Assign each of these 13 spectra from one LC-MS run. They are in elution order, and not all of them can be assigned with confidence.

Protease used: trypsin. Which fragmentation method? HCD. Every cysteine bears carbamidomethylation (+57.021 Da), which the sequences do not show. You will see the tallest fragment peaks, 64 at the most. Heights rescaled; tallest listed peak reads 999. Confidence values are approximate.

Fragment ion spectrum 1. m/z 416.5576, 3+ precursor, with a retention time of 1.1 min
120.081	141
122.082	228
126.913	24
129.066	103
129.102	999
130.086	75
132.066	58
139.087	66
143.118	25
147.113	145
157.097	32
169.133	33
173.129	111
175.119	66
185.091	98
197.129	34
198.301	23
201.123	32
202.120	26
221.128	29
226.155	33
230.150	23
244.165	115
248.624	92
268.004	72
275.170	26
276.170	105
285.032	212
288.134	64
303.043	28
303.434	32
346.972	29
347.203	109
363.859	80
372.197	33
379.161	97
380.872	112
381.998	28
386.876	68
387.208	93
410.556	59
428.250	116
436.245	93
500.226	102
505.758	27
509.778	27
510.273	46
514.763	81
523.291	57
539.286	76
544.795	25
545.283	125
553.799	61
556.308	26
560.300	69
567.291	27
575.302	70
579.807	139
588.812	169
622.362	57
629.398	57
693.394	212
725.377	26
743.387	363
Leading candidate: AGTFKPCNKPK (99%)
Marked peaks:
ion	m/z
imm F	120.08
b_2	129.07
y_1-H2O	129.10
y_1-NH3	130.09
y_1	147.11
a_3	202.12
y_2-H2O	226.16
y_2	244.17
y_6^2+	372.20
precursor-H2O^3+	410.56
y_7^2+	436.25
int. KPCN	500.23
y_8^2+	509.78
y_9^2+	560.30
y_10-H2O^2+	579.81
y_10^2+	588.81
y_6	743.39

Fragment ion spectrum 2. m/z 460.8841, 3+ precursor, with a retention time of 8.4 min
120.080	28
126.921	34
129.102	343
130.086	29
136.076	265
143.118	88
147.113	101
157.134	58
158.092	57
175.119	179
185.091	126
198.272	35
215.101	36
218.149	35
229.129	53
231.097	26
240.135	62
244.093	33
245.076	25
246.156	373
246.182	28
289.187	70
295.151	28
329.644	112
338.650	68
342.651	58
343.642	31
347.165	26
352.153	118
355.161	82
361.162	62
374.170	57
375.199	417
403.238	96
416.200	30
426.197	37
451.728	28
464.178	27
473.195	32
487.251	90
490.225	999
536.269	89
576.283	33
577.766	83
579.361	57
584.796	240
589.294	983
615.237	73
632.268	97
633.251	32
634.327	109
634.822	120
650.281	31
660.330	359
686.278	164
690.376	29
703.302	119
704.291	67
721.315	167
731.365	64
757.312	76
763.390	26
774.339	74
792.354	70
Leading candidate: FWSNWAVEEGR (65%)
Marked peaks:
ion	m/z
imm F	120.08
y_1-NH3	158.09
y_1	175.12
y_5^2+	295.15
y_4-NH3	473.20
y_4	490.23
y_5	589.29
y_6	660.33
b_5-H2O	703.30
b_5	721.32
b_6-H2O	774.34

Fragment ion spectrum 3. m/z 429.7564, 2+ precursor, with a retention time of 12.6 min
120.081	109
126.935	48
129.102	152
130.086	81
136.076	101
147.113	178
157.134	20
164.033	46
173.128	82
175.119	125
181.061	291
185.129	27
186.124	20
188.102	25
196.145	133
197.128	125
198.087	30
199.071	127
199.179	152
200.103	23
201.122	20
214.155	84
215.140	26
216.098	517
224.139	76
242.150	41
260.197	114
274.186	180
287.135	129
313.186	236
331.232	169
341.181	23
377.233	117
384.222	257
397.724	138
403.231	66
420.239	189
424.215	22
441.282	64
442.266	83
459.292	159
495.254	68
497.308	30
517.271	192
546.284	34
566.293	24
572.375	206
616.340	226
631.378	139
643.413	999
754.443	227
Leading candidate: SQAIQALK (95%)
Marked peaks:
ion	m/z
y_1-H2O	129.10
y_1-NH3	130.09
y_1	147.11
int. AI-CO	157.13
int. AI	185.13
a_2	188.10
b_2-H2O	198.09
b_2-NH3	199.07
int. QA	200.10
int. IQ-CO	214.16
b_2	216.10
int. IQ	242.15
y_2	260.20
b_3	287.14
int. QAI	313.19
y_3	331.23
int. AIQA	384.22
y_4-H2O	441.28
y_4-NH3	442.27
y_4	459.29
y_5	572.38
y_6	643.41
y_7-NH3	754.44

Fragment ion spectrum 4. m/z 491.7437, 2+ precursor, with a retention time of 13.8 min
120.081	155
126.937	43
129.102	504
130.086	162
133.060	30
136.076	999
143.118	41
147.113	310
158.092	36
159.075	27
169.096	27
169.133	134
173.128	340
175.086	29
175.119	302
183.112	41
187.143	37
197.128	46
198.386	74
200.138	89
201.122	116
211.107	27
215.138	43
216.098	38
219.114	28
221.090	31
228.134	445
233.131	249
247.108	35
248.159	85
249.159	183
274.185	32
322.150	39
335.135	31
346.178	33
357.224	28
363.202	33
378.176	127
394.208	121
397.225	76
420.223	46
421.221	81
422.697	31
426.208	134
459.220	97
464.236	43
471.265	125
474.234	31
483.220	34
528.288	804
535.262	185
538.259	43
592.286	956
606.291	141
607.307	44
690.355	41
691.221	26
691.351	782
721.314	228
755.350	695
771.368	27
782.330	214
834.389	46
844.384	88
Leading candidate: GGLYGNVM[Oxidation]R (90%)
Marked peaks:
ion	m/z
imm Y	136.08
y_1-NH3	158.09
y_1	175.12
a_3	200.14
int. VM[Oxidation]-CO	219.11
int. YG	221.09
b_3	228.13
int. VM[Oxidation]	247.11
y_2	322.15
int. YGN	335.14
y_6-CH4SO^2+	346.18
y_3-CH4SO	357.22
y_6^2+	378.18
y_3	421.22
y_7-NH3^2+	426.21
y_4-CH4SO	471.27
precursor-NH3^2+	483.22
y_5-CH4SO	528.29
y_4	535.26
y_5	592.29
y_6-CH4SO	691.35
y_6	755.35

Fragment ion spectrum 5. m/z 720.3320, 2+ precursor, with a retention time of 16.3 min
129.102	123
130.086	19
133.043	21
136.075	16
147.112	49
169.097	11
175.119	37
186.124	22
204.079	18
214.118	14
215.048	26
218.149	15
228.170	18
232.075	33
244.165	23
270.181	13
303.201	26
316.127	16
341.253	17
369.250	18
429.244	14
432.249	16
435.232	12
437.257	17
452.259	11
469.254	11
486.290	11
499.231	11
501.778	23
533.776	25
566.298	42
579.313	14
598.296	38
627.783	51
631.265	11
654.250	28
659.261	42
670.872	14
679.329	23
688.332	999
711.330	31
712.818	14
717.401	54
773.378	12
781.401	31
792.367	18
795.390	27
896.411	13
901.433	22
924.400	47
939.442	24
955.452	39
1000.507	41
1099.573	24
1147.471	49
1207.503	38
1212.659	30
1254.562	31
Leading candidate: [Acetyl]-SDEERPPAPPM[Oxidation]R (80%)
Marked peaks:
ion	m/z
y_1	175.12
y_8-CH4SO^2+	437.26
y_4-CH4SO	452.26
y_8^2+	469.25
y_4-NH3	499.23
y_9-CH4SO^2+	501.78
y_9^2+	533.78
y_10-CH4SO^2+	566.30
y_10^2+	598.30
a_5	631.27
b_5	659.26
precursor-CH4SO^2+	688.33
precursor-H2O^2+	711.33
y_7-CH4SO	717.40
y_7	781.40
a_8	896.41
b_8	924.40

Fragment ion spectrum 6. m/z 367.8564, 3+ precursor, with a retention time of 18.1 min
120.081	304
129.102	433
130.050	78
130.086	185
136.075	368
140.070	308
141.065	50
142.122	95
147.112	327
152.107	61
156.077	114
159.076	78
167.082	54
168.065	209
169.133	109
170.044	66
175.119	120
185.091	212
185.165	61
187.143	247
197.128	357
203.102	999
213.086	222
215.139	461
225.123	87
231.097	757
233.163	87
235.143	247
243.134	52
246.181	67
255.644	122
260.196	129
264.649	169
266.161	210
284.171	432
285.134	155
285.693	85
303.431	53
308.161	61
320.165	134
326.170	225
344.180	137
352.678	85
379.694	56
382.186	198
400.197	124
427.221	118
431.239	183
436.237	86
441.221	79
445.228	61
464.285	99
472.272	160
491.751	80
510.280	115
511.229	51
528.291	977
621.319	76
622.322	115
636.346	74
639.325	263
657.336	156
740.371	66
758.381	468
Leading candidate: TELTEPFHK (99%)
Marked peaks:
ion	m/z
imm F	120.08
y_1-H2O	129.10
y_1-NH3	130.09
y_1	147.11
int. LT-CO	187.14
int. LT-H2O	197.13
a_2	203.10
b_2-H2O	213.09
int. LT	215.14
int. EL-H2O	225.12
b_2	231.10
int. EL	243.13
y_4^2+	264.65
y_2-H2O	266.16
y_2	284.17
int. FH	285.13
y_5-H2O^2+	320.17
b_3-H2O	326.17
b_3	344.18
y_6^2+	379.69
int. PFH	382.19
b_4-H2O	427.22
y_3	431.24
y_7^2+	436.24
b_4	445.23
y_8-H2O^2+	491.75
y_4-H2O	510.28
int. EPFH	511.23
y_4	528.29
y_5-H2O	639.33
y_5	657.34
y_6-H2O	740.37
y_6	758.38

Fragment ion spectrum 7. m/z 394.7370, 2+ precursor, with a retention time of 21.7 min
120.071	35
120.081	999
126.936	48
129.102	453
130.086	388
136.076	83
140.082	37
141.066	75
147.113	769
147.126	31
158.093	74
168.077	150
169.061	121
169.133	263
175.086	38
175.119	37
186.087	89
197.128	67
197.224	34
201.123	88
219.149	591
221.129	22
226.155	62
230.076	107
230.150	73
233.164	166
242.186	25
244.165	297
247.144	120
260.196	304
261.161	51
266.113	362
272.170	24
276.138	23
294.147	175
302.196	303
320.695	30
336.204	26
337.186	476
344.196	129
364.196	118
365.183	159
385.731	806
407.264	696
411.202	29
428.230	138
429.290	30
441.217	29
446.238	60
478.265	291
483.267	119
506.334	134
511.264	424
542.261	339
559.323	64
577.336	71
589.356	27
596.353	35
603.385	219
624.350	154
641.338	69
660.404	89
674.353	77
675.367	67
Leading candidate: QGPVFIK (98%)
Marked peaks:
ion	m/z
imm F	120.08
y_1-H2O	129.10
y_1-NH3	130.09
y_1	147.11
a_2	158.09
b_2-H2O	168.08
b_2-NH3	169.06
int. PV-CO	169.13
b_2	186.09
int. PV	197.13
int. VF-CO	219.15
int. FI-CO	233.16
y_2-H2O	242.19
int. VF	247.14
y_2	260.20
int. FI	261.16
b_3-NH3	266.11
y_5^2+	302.20
int. PVF	344.20
b_4-H2O	364.20
b_4-NH3	365.18
precursor-H2O^2+	385.73
y_3	407.26
y_4	506.33
b_5-H2O	511.26
y_5	603.39
b_6-H2O	624.35
y_6	660.40

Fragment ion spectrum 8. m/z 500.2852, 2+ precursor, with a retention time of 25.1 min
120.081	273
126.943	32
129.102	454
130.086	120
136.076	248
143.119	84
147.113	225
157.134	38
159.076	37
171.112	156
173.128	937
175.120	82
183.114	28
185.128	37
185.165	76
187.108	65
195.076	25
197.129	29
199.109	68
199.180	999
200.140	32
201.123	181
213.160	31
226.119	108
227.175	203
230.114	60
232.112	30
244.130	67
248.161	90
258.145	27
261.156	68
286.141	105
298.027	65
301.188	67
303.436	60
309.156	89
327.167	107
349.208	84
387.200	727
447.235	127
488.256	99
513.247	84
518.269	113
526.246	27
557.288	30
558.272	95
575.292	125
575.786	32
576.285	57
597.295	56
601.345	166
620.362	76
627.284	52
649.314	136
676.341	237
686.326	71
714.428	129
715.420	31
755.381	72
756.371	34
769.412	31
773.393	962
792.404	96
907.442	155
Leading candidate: IIPTQWNK (98%)
Marked peaks:
ion	m/z
y_1-H2O	129.10
y_1-NH3	130.09
y_1	147.11
int. PT-CO	171.11
int. PT	199.11
a_2	199.18
b_2	227.18
int. TQ	230.11
y_2-NH3	244.13
y_2	261.16
int. PTQ-H2O	309.16
int. PTQ	327.17
y_6^2+	387.20
y_3	447.24
int. PTQW	513.25
y_4-NH3	558.27
y_4	575.29
int. PTQWN	627.28
y_5	676.34
y_6-H2O	755.38
y_6-NH3	756.37
y_6	773.39

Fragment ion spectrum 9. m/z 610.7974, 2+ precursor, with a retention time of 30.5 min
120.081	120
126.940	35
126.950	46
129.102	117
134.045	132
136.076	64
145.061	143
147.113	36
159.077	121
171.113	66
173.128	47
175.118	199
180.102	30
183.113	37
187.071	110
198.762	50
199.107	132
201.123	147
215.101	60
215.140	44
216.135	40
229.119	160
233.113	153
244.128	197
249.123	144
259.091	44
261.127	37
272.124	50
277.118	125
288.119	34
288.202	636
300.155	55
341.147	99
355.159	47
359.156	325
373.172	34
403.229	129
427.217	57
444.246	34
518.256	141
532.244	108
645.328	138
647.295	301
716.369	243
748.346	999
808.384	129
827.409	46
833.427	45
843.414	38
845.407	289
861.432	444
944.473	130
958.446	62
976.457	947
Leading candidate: EFVEALENNR (90%)
Marked peaks:
ion	m/z
imm F	120.08
y_1	175.12
a_2	249.12
b_2	277.12
y_4	532.24
y_5	645.33
y_6	716.37
y_7	845.41
y_8	944.47
Likely co-fragmented peptide: SGVDLTEDDLR [z=2] - b_2 145.06, b_3 244.13, y_2 288.20, b_4 359.16, y_3 403.23, y_4 518.26, y_5 647.30, y_6 748.35, y_7 861.43, y_8 976.46

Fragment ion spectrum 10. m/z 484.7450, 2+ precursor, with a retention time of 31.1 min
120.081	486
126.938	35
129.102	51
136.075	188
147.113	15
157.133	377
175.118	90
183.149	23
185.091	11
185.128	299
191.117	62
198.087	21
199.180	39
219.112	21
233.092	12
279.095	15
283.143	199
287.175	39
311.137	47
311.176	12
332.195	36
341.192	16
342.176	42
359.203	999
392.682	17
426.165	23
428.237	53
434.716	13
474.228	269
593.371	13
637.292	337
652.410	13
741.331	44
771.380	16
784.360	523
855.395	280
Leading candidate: LAFYDPSR (98%)
Marked peaks:
ion	m/z
imm F	120.08
imm Y	136.08
a_2	157.13
y_1	175.12
int. PS	185.09
b_2	185.13
int. AF-CO	191.12
int. AF	219.11
int. YD	279.10
int. FY-CO	283.14
int. FY	311.14
b_3	332.20
y_3-H2O	341.19
y_3-NH3	342.18
y_3	359.20
y_6^2+	392.68
int. FYD	426.17
y_4	474.23
y_5	637.29
y_6	784.36
y_7	855.40

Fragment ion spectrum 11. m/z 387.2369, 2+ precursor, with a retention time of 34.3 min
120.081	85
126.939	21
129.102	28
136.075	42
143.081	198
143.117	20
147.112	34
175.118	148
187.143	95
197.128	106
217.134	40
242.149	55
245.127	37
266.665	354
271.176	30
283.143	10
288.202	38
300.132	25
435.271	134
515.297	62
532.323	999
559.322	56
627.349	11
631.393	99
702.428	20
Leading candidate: AAVFIPR (50%); alternatively AAVFPIR (15%)
The peaks leave doubt about the order of one residue pair.
Marked peaks (top candidate):
ion	m/z
imm F	120.08
b_2	143.08
y_1	175.12
b_3	242.15
y_4^2+	266.67
y_4-NH3	515.30
y_4	532.32
y_5	631.39
y_6	702.43

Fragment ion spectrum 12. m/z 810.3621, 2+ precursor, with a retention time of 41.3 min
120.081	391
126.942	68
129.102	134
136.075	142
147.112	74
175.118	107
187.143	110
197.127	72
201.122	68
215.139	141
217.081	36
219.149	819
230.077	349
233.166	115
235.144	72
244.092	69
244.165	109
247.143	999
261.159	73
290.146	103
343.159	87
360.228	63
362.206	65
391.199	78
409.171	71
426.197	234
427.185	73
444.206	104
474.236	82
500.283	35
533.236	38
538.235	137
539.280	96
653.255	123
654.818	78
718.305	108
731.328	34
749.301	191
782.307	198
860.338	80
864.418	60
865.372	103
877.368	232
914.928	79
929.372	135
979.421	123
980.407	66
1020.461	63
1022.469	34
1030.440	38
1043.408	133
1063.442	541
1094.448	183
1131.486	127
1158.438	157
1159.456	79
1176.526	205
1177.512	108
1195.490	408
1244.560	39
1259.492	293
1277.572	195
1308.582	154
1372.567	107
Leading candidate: DNLTLWQSEQDDR (90%)
Marked peaks:
ion	m/z
y_1	175.12
b_2	230.08
y_2	290.15
b_3	343.16
b_4-H2O	426.20
b_4-NH3	427.19
b_4	444.21
y_4	533.24
b_5-H2O	539.28
y_6	749.30
y_7-NH3	860.34
y_7	877.37
y_8	1063.44
y_9	1176.53
y_10	1277.57
Likely co-fragmented peptide: VFITDNFEDM[Oxidation]M[Oxidation]PK [z=2] - y_1 147.11, y_2 244.17, b_2 247.14, b_3 360.23, y_3 391.20, y_4 538.24, y_6 782.31, y_7 929.37, y_8 1043.41, y_9 1158.44, y_10 1259.49, y_11 1372.57

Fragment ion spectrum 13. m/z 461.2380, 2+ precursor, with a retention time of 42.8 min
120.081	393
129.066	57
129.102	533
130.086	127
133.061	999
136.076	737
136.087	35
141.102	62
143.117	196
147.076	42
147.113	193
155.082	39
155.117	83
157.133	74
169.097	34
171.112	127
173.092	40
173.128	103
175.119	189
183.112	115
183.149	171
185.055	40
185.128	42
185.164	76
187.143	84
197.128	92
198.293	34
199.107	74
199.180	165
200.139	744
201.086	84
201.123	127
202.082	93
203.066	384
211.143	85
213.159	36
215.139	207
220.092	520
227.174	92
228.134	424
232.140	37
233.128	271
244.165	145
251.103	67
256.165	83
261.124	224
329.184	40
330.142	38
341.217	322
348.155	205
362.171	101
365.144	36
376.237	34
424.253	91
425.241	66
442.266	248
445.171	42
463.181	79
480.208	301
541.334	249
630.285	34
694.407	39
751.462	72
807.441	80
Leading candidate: NLLTPYSN (75%)
Marked peaks:
ion	m/z
y_1	133.06
imm Y	136.08
int. TP-CO	171.11
int. LT-CO	187.14
int. LT-H2O	197.13
int. TP	199.11
int. LL-CO	199.18
a_2	200.14
y_2-H2O	202.08
y_2-NH3	203.07
int. LT	215.14
y_2	220.09
int. LL	227.17
b_2	228.13
int. PY-CO	233.13
int. YS	251.10
int. PY	261.12
int. PYS-H2O	330.14
b_3	341.22
int. PYS	348.16
int. TPY	362.17
y_3-H2O	365.14
b_4-H2O	424.25
b_4-NH3	425.24
b_4	442.27
y_4-NH3	463.18
y_4	480.21